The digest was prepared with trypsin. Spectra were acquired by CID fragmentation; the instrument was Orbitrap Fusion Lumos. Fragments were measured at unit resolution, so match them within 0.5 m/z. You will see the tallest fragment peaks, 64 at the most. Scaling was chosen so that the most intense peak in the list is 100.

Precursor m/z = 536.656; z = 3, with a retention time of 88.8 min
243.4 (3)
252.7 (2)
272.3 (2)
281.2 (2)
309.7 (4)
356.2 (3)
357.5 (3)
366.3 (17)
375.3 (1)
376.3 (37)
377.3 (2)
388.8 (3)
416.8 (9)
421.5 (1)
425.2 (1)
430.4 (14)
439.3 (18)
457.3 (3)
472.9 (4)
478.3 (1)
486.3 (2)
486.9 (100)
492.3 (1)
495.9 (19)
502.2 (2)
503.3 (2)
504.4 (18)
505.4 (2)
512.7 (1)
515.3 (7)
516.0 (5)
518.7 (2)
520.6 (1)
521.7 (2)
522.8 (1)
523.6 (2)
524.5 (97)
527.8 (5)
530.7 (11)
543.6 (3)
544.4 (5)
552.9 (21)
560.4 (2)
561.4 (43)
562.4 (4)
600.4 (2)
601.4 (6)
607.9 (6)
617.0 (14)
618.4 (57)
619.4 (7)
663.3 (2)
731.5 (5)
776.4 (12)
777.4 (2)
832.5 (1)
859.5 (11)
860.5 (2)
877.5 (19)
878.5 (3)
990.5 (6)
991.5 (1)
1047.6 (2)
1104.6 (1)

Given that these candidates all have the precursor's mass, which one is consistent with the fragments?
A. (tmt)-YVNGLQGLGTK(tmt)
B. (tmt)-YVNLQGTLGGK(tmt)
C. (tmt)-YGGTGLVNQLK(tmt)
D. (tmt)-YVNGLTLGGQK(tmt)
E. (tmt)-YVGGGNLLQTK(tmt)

D, (tmt)-YVNGLTLGGQK(tmt). The b and y ion matches total 9 for A, 4 for B, 7 for C, 21 for D and 8 for E.

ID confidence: 0.99
Assigned peaks:
ion	m/z
y2 2+	252.7
y4 2+	309.7
y5 2+	366.3
y1	376.3
y1 isotope	377.3
b5 2+	388.8
y6 2+	416.8
b6-H2O 2+	430.4
b6 2+	439.3
b7-H2O 2+	486.9
b2	492.3
b7 2+	495.9
y2	504.4
y2 isotope	505.4
b8-H2O 2+	515.3
b8 2+	524.5
precursor-H2O 3+	530.7
b9 2+	552.9
y3	561.4
y3 isotope	562.4
y4-NH3	601.4
b10 2+	617.0
y4	618.4
y4 isotope	619.4
b4	663.3
y5	731.5
b5	776.4
b5 isotope	777.4
y6	832.5
b6-H2O	859.5
b6	877.5
b6 isotope	878.5
b7	990.5
b7 isotope	991.5
b8	1047.6
b9	1104.6